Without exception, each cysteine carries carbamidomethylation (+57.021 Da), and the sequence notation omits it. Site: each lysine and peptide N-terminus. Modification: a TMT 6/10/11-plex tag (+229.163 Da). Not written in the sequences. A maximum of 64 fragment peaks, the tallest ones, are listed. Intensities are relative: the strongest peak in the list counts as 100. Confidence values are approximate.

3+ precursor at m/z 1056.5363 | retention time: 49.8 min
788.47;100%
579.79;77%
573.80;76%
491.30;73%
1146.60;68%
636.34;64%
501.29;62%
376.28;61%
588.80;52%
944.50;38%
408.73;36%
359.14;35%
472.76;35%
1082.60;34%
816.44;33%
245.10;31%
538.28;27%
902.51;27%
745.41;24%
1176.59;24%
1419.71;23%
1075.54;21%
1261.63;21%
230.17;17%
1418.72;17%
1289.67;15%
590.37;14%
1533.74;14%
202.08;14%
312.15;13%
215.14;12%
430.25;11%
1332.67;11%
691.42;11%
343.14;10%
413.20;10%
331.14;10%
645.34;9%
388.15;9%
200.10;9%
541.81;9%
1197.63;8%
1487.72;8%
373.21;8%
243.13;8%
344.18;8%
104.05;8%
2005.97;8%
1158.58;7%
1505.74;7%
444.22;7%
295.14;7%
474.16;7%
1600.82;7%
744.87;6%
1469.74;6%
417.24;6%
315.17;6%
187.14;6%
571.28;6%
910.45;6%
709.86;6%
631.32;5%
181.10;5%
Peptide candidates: {"EAAPFAQMTLESINSADP[Oxidation]M[Oxidation]NPTVDK": "85%"}
Modified residues: oxidation on P18 and oxidation on M19
Elemental formula: C130[13C]8H221N31[15N]2O47S2
Calculated mass: 3166.5568 Da
Mass error: +9.5 ppm
Cleavages seen: 17 of 24
Precursor neutral mass: 3166.587 Da
Stretches of unproven order: E1-A2, P4-F5, I13-D17, P18-M19
Peak assignments: 104.05 is imm M | 187.14 is internal-TL-CO | 200.10 is internal-AQ | 202.08 is internal-NS | 215.14 is internal-TL | 230.17 is tag ion | 243.13 is internal-LE | 315.17 is internal-SIN | 331.14 is internal-AQM | 344.18 is internal-TLE | 359.14 is internal-M[Oxidation]NP | 376.28 is y1 | 388.15 is internal-NSAD | 413.20 is internal-PTVD | 430.25 is b2 | 444.22 is internal-PFAQ | 491.30 is y2 | 501.29 is b3 | 590.37 is y3 | 691.42 is y4 | 745.41 is b5 | 788.47 is y5 | 816.44 is b6 | 902.51 is y6 | 944.50 is b7 | 1075.54 is b8 | 1158.58 is b9-H2O | 1176.59 is b9 | 1289.67 is b10 | 1418.72 is b11 | 1419.71 is b11 M+1 | 1505.74 is b12 | 1600.82 is b13-H2O | 2005.97 is b17

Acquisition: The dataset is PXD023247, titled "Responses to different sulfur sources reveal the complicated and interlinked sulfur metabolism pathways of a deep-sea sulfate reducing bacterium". This sample is of Oceanidesulfovibrio marinus origin. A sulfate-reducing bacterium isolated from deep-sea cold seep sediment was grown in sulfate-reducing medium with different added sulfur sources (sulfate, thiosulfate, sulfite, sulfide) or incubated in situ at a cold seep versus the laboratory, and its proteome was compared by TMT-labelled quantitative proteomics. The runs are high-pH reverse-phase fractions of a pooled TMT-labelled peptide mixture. Sample conditions: run type: fraction series; strain: CS1; material: cells. Digestion protease: trypsin. Spectra were acquired by HCD fragmentation; the instrument was Q Exactive Plus.